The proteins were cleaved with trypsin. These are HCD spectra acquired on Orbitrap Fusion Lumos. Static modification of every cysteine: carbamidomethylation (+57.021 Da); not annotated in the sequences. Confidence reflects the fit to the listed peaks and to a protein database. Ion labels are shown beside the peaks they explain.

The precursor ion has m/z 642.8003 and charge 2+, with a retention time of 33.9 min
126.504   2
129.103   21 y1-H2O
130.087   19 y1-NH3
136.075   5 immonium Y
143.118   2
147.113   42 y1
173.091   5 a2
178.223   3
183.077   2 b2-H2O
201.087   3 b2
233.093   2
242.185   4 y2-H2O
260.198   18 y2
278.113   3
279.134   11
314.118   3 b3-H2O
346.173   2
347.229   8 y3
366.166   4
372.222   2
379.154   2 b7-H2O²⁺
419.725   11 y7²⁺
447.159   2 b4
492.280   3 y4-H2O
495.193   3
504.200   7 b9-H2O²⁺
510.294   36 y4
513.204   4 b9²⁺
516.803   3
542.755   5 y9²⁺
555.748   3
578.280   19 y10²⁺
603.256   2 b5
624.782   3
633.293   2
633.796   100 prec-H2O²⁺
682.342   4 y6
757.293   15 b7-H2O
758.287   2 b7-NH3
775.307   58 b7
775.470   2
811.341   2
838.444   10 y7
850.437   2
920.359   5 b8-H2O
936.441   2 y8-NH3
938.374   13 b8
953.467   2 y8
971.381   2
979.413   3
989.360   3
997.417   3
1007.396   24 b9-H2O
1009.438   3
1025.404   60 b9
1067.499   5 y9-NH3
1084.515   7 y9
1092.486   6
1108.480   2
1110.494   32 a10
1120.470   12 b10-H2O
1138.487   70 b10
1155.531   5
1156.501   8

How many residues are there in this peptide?
Its length is 11 residues.

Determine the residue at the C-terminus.
Lysine (K).

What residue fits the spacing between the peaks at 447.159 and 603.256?
The gap amounts to 156.097; the matching residue is arginine (R) at residue mass 156.101.

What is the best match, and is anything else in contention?
EAMDRGDYSLK (high, 99%)

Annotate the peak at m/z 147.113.
You are looking at y1 at m/z 147.113, which corresponds to the last residue (K), charge 1+.

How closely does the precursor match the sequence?
Calculation gives m/z 642.7981, hence an error of +3.5 ppm.

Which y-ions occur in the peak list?
y1, y2, y3, y4, y6, y7, y8, y9 and y10.